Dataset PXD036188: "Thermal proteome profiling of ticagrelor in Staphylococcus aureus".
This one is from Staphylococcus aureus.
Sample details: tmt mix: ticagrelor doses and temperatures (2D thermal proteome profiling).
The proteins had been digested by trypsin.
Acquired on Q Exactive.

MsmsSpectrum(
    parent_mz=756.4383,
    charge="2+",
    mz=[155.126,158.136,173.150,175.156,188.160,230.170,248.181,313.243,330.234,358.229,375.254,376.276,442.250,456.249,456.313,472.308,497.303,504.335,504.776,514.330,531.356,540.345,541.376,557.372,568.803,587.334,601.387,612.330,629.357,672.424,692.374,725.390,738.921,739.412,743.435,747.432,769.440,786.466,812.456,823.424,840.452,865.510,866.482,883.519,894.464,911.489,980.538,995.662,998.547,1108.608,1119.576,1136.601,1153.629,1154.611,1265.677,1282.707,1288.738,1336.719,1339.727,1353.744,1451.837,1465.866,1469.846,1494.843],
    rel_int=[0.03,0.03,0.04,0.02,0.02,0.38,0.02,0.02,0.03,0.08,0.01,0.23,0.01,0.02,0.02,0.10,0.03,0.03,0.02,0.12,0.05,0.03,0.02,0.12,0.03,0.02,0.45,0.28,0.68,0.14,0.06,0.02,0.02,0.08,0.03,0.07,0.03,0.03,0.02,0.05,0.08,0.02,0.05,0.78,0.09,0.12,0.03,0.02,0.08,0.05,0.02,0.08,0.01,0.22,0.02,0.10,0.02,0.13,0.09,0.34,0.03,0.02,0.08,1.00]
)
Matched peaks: {"y1 +K(+229.16)": 376.28, "y2 +Q": 504.34, "y3 +P": 601.39, "y4 +A": 672.42, "y5 +N": 786.47, "y6 +P": 883.52, "y7 +D": 998.55, "b1 +(+229.16)-Q": 358.23, "b2 +R": 514.33, "b3 +D": 629.36, "b5 +PN": 840.45, "b6 +A": 911.49, "b6^2": 456.25, "b7^2 +P": 504.78, "b8 +Q": 1136.60, "b8^2": 568.80, "y5-NH3": 769.44, "y7-H2O": 980.54, "b2-NH3": 497.30, "b3-NH3": 612.33, "b5-NH3": 823.42, "b6-NH3": 894.46, "b8-NH3": 1119.58, "a1": 330.23, "a5": 812.46, "a8": 1108.61, "p-H2O^2": 747.43, "intact tag": 230.17}
Peptide call: (+229.16)-QRDPNAPQK(+229.16) (0.99)
Modified residues: a TMT 6/10/11-plex tag on the N-terminus and a TMT 6/10/11-plex tag on K9
Chemical formula: C59[13C]8H112N18[15N]2O19
Precursor mass error: -0.1 ppm
Matched intensity: 58%
Backbone bonds with an ion: 8 of 8
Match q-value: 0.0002
Taxon: Staphylococcus aureus
Observed mass: 1510.862 Da
Residues whose order the peaks leave open: none